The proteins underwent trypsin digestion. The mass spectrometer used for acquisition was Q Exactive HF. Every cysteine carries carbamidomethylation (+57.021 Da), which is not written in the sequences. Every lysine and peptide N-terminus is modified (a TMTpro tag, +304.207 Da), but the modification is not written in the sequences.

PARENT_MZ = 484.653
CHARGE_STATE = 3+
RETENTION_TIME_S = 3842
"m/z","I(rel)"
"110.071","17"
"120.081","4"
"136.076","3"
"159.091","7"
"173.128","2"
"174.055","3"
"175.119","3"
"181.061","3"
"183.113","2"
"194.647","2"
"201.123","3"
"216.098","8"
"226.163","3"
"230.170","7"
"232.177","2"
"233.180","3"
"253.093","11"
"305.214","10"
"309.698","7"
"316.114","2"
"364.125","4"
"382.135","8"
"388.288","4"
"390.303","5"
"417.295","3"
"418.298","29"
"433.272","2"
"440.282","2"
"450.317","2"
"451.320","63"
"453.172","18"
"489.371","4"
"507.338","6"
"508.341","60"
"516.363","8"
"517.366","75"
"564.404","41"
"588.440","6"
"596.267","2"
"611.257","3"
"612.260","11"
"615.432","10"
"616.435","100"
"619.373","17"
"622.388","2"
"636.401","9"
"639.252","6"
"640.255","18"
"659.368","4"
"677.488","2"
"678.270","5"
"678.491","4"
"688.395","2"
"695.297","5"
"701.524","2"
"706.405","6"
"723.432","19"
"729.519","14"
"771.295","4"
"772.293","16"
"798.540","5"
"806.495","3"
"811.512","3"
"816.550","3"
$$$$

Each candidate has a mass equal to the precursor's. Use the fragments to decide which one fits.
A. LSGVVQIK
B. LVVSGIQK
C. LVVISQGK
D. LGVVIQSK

C fits best. Ion types: b and y; matched: 4 for A, 5 for B, 10 for C and 3 for D.

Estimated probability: 0.99
Assigned peaks: 173.128 = int IS-CO | 183.113 = int IS-H2O | 201.123 = int IS | 216.098 = int SQ | 226.163 = y1^2+ | 305.214 = intact tag | 390.303 = a1 | 418.298 = b1 | 451.320 = y1 | 489.371 = a2 | 508.341 = y2 | 517.366 = b2 | 588.440 = a3 | 616.435 = b3 | 619.373 = y3-NH3 | 636.401 = y3 | 701.524 = a4 | 706.405 = y4-NH3 | 723.432 = y4 | 729.519 = b4 | 798.540 = b5-H2O | 816.550 = b5